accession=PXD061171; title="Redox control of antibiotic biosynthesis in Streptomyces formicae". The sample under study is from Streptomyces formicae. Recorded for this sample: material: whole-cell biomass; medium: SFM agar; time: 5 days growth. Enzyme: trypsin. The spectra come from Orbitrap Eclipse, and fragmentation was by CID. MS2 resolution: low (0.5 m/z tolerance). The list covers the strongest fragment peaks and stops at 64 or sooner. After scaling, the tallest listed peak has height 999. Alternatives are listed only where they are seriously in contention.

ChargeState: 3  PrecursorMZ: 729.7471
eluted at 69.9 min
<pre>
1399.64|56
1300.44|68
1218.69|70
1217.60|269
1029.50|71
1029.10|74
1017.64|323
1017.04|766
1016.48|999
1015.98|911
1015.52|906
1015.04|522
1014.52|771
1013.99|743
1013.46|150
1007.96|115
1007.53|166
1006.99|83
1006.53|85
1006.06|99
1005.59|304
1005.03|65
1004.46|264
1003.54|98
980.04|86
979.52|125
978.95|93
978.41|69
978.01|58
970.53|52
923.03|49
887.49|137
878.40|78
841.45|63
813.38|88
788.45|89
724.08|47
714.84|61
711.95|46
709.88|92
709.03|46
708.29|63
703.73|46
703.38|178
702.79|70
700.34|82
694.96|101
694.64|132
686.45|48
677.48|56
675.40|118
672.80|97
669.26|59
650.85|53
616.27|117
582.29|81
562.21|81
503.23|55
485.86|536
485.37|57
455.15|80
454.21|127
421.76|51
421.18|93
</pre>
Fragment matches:
ion	m/z
y3 +SK(+304.21)R	694.64
y4 +F	841.45
y4(2+)	421.18
y5 +E	970.53
y5(2+)	485.86
y8(2+) +NTD	650.85
y9 +V	1399.64
y9(2+)	700.34
y11(2+) +II	813.38
b3 +(+304.21)-GAE	562.21
b4 +I	675.40
b5 +I	788.45
b6 +V	887.49
b9 +NTD	1217.60
b13(2+)	1007.53
y3-NH3	677.48
b9 13C	1218.69
Proposed peptide: (+304.21)-GAEIIVNTDEFSK(+304.21)R
Confidence: fairly high, 90%
PTMs: a TMTpro tag on the N-terminus and a TMTpro tag on K13
Calculated mass: 2186.2192 Da
Protein match: 2-oxoglutarate oxidoreductase, alpha subunit (KY5_4744c, A0A291QDR7)
Taxon: Streptomyces formicae
Stretches of unproven order: G1-E3, N7-D9, S12-K13